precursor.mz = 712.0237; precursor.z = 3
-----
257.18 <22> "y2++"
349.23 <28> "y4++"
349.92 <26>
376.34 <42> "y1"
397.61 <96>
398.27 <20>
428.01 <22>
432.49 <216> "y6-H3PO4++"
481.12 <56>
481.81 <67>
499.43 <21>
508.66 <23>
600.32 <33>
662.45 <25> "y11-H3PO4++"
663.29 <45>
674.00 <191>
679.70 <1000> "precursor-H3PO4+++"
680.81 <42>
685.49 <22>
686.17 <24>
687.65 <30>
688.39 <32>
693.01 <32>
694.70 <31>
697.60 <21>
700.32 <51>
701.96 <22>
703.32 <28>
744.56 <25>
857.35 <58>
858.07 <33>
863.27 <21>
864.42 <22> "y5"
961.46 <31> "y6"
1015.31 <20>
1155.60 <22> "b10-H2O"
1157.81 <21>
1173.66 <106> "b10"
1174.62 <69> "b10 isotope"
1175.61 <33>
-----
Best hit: [TMT6plex]-PSADLTNSSAPS[Phospho]PSHK[TMT6plex]
Certainty: 80%
Other contenders: another sequence or form - 20%
Precursor neutral mass: 2133.049 Da

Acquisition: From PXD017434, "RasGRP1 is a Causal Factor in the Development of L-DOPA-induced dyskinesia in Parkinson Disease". The specimen is from Mus musculus. Proteolytic enzyme: trypsin. Note that the data were acquired on Orbitrap Fusion with CID fragmentation. Expect fragment mass errors of up to 0.5 m/z.